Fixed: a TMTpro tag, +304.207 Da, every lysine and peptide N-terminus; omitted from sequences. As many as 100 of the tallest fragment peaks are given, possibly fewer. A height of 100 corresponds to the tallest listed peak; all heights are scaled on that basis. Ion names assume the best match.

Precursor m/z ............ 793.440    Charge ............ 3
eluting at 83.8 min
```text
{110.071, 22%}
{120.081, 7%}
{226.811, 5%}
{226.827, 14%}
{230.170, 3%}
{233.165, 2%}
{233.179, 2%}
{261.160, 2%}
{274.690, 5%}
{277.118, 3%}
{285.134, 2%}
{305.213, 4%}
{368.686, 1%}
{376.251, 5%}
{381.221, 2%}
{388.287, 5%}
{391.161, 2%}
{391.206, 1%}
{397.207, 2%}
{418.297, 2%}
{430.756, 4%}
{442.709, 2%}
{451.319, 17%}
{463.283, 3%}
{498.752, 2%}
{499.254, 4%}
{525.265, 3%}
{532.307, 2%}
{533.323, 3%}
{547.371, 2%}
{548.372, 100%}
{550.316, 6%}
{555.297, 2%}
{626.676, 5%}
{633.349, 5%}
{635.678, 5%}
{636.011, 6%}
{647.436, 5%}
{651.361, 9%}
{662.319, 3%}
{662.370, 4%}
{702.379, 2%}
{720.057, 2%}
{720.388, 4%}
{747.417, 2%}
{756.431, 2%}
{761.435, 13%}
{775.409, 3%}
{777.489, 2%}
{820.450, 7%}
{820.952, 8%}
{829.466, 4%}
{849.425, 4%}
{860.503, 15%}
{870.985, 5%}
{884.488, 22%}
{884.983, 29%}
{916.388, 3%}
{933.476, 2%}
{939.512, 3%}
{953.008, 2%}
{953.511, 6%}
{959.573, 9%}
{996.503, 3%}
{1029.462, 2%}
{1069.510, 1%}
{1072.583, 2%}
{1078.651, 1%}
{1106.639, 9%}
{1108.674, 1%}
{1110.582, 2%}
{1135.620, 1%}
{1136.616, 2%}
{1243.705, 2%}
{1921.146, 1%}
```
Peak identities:
* 1135.620 = y11
* 418.297 = b1 +I
* 533.323 = b2 +D
* 662.370 = b3 +E
* 761.435 = b4 +V
* 860.503 = b5 +V
* 959.573 = b6 +V
* 1106.639 = b7 +F
* 1243.705 = b8 +H
* 820.450 = b12^2
* 884.488 = b13^2 +Q
* 953.008 = b14^2 +H
* 1136.616 = b18-NH3^2
* 1078.651 = a7
* 397.207 = int PLGE
* 525.265 = int PLGEQ
* 110.071 = imm H
* 120.081 = imm F
* 305.213 = whole tag
* 820.952 = b12^2 isotope
* 884.983 = b13^2 isotope
Proposed peptide: IDEVVVFHPLGEQHIASIA (confident, 99%)
PTMs: only the fixed ones; Elemental formula: C103[13C]7H173N25[15N]2O31; Theoretical neutral mass: 2377.2966 Da; Share of listed intensity explained: 37%; Cleavages seen: 11 of 18; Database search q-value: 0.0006; Observed mass: 2377.298 Da; Residues whose order the peaks leave open: P9-E12, I15-A19

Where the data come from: The proteins underwent trypsin digestion. Data were collected on Orbitrap Fusion Lumos.